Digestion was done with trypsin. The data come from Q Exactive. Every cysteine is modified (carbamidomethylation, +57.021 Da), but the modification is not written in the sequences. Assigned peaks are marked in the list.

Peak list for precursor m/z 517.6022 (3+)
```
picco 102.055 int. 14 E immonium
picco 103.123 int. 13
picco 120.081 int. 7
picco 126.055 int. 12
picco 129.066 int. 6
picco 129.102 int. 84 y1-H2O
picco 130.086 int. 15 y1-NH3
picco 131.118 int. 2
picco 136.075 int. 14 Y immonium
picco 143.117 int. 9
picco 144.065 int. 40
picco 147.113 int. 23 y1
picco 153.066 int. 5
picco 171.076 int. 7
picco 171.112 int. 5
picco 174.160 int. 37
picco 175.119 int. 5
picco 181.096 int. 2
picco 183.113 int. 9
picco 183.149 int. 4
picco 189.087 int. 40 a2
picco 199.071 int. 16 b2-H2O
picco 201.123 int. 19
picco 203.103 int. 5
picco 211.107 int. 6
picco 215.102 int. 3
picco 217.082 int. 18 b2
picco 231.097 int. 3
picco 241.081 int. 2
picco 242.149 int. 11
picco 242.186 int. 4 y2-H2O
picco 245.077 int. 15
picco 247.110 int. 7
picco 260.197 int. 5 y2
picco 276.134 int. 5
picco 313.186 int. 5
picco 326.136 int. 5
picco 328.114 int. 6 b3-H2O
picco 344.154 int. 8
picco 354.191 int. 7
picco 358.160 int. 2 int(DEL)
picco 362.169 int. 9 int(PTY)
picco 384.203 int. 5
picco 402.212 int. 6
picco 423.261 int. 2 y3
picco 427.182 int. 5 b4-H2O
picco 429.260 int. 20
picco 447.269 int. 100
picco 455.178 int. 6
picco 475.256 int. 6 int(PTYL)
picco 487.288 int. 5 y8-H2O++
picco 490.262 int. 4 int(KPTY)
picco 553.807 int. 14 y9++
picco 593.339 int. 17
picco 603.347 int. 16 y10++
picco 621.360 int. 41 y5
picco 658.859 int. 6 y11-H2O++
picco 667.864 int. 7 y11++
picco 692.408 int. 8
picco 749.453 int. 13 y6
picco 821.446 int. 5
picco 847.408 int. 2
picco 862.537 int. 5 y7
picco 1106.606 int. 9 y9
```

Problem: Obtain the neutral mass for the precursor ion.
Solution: 1549.785 Da, the result of (m/z minus 1.00728) times 3.

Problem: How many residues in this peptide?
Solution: A total of 13 residues.

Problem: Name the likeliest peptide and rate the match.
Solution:
1. DTEVDELKPTYLK (0.99)

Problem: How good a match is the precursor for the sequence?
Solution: The calculated value is m/z 517.6031, and the resulting error is -1.8 ppm.